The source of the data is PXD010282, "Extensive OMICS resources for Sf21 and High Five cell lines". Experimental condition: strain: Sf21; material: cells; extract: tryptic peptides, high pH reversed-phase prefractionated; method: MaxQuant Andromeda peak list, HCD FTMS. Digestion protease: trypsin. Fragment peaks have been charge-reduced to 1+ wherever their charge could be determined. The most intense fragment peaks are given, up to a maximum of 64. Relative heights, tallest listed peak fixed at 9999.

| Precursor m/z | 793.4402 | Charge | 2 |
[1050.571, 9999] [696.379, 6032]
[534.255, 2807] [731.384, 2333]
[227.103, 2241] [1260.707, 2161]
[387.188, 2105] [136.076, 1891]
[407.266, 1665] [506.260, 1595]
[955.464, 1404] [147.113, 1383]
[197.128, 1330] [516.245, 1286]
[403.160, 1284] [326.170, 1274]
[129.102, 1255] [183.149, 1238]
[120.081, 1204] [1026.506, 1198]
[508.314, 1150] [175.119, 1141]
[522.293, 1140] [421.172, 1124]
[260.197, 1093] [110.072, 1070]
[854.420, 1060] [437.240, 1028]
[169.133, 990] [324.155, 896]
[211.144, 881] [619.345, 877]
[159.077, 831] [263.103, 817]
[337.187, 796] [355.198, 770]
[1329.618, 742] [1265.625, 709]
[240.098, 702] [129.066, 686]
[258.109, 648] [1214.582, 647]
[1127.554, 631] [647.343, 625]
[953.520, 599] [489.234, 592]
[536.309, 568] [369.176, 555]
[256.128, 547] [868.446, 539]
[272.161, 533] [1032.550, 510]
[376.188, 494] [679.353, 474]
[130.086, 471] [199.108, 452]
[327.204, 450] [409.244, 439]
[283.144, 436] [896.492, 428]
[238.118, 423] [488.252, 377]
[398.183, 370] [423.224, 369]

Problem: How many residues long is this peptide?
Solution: Residue count: 17.

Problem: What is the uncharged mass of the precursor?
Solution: 1584.866 Da, where the mass equals 2 times (m/z − 1.00728).

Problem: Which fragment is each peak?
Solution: [(175.119, "y1"), (696.379, "y8"), (896.492, "y10"), (953.520, "y11"), (1050.571, "y12"), (1260.707, "y14"), (197.128, "b2"), (326.170, "b3"), (423.224, "b4"), (536.309, "b5"), (679.353, "y8-17"), (1032.550, "y12-18"), (169.133, "a2"), (508.314, "a5"), (238.118, "int(PGT-18)"), (256.128, "int(PGT)"), (324.155, "int(PEP)"), (337.187, "int(PPAA)"), (355.198, "int(PGTV)"), (437.240, "int(PEPL)")]

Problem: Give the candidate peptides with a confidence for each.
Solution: VPEPLPGTVPPAAGAGR
Est. probability: 0.99
Could also be: none

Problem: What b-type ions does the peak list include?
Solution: b2, b3, b4 and b5.

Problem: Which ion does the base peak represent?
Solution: m/z 1050.571 represents y12, namely the last 12 residues (PGTVPPAAGAGR), charge 1+.

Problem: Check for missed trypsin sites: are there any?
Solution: It has none.

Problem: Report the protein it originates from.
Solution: Tyrosine-protein phosphatase non-receptor type 23 (LOC118273550, A0A9R0EMW0, Spodoptera frugiperda), residues 731 to 747.